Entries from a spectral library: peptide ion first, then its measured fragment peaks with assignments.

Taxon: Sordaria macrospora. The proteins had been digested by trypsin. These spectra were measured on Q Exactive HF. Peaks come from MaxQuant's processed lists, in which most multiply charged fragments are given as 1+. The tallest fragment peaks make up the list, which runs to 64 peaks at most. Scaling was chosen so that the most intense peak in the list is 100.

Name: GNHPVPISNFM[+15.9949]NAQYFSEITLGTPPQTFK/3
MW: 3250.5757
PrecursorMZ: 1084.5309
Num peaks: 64
262.086 2 int M[+15.9949]N
291.123 3 b3-H2O
294.179 2 y2
309.130 5 b3
323.171 4 int PPQ
395.227 4 y3
409.155 2 int NFM[+15.9949]
424.217 4 int TPPQ
505.251 15 b5
523.283 5 y4
571.283 2 int PPQTF
589.295 2
591.283 2
620.337 6 y5
699.390 7 y6-H2O
715.384 6 b7
717.393 100 y6
818.440 19 y7
821.371 3
857.448 9 y8-H2O
875.464 52 y8
877.456 4
891.406 2
916.450 3 b9
917.418 4 b16++
960.938 2 b17++
988.550 12 y9
989.529 5
1002.459 3
1007.935 2
1016.458 4 b18-H2O++
1019.465 4
1025.467 4 b18++
1025.953 2
1063.509 5
1071.571 5 y10-H2O
1089.593 35 y10
1123.504 3 b20-H2O++
1202.685 9 y11
1203.668 4
1210.562 5 b11
1324.591 4 b12
1331.681 7
1385.726 2
1395.635 13 b13
1400.737 2 y13-H2O
1418.749 11 y13
1506.671 5 b14-NH3
1523.700 9
1523.711 8 b14
1547.790 2 y14-H2O
1565.817 8 y14
1566.794 4
1654.777 2
1658.786 2
1659.775 4
1668.744 6 b15-H2O
1670.726 3
1686.739 4
1686.761 11 b15
1728.857 4 y15
1816.811 3 b16-NH3
2032.886 3 b18-NH3
2264.022 3 b20
Confidence: 0.99